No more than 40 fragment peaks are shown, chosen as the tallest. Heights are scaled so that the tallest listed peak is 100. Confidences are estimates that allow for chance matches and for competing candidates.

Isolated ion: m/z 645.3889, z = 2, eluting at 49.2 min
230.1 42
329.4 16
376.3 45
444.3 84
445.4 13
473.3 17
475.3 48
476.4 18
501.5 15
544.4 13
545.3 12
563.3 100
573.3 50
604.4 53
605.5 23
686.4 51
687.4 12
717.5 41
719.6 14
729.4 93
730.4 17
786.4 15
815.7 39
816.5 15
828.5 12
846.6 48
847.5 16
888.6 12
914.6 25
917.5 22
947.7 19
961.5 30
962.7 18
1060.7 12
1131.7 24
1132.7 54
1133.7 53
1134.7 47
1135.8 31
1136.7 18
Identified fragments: y1 at 376.3; y2 at 475.3; y3 at 604.4; y4 at 717.5; y5 at 846.6; y6 at 961.5; b1 at 329.4; b2 at 444.3; b3 at 573.3; b4 at 686.4; b6 at 914.6; y5-H2O at 828.5; b2 M+1 at 445.4; y2 M+1 at 476.4; y3 M+1 at 605.5; b4 M+1 at 687.4; y5 M+1 at 847.5; y6 M+1 at 962.7
Candidate sequences:
* [TMT6plex]-VDEIEVK[TMT6plex] 99%
Intensity explained: 47%
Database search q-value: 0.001
Neutral mass: 1288.763 Da

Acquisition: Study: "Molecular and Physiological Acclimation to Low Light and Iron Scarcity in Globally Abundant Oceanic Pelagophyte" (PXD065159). The sample analysed here came from Pelagomonas calceolata. The study examines how the marine pelagophyte Pelagomonas calceolata acclimates to combined iron and light limitation. Cultures grown at high or low light and iron replete, deplete, or iron-resupplied were sampled at day and night for TMT-labelled proteomics, pooled into five TMT 10-plex sets with internal reference channels and fractionated by high-pH chromatography. Sample conditions: strain: CCMP1756; material: cells; medium: Aquil synthetic seawater; mixed conditions: iron replete, deplete and resupply at high and low light, day and night, plus pooled reference; fraction: 4. Digested with trypsin. MS2 spectra: CID, acquired on LTQ Orbitrap Velos. Fragment tolerance: 0.5 m/z.